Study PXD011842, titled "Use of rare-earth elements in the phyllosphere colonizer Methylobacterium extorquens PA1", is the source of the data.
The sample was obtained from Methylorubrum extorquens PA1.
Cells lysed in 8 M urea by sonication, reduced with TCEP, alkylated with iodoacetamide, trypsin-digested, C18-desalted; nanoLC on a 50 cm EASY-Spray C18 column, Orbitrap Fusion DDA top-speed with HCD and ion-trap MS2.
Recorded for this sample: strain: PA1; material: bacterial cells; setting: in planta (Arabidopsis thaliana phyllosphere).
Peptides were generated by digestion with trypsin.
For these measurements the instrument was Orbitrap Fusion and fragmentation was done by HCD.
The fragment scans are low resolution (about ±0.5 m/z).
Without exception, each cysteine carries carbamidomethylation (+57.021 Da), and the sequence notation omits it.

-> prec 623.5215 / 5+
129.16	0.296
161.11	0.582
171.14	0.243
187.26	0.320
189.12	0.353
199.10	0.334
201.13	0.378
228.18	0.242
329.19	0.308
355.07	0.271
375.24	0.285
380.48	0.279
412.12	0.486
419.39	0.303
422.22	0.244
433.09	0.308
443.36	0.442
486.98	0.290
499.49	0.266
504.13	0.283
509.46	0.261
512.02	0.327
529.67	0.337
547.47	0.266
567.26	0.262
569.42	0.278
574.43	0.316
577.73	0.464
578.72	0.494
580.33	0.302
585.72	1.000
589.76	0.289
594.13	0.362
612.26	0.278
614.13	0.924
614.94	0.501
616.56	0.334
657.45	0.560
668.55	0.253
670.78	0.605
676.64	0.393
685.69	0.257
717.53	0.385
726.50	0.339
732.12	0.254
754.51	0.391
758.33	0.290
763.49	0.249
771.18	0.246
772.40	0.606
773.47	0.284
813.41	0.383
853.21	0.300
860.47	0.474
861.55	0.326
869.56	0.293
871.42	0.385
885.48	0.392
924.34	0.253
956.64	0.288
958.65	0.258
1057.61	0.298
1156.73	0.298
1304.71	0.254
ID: TSDELKSVVQTGDMKLNLPTALDSAHQSK
Certainty: secure, 99%
Elemental formula: C131H221N37O48S
Calculated monoisotopic mass: 3112.5710 Da
Precursor mass error: +0.0 ppm
Share of listed intensity explained: 28%
Cleavages seen: 10 of 28
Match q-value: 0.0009
Protein: DUF305 domain-containing protein (BK022_13360, A0A1S1P4R1)
Protein's organism: Methylorubrum extorquens
Observed mass: 3112.571 Da
Stretches of unproven order: T1-S2, D3-E4, L5-V8, V9-Q10, T11-N17, L18-P19, S24-K29
Identified fragments: [(657.45, "y6"), (772.40, "y7"), (885.48, "y8"), (443.36, "y8++"), (956.64, "y9"), (1057.61, "y10"), (676.64, "y19+++"), (189.12, "b2"), (433.09, "b4"), (860.47, "b8"), (924.34, "b17++"), (616.56, "b17+++"), (129.16, "y1-H2O"), (171.14, "b2-H2O"), (161.11, "a2"), (773.47, "y7 iso1"), (861.55, "b8 iso1")]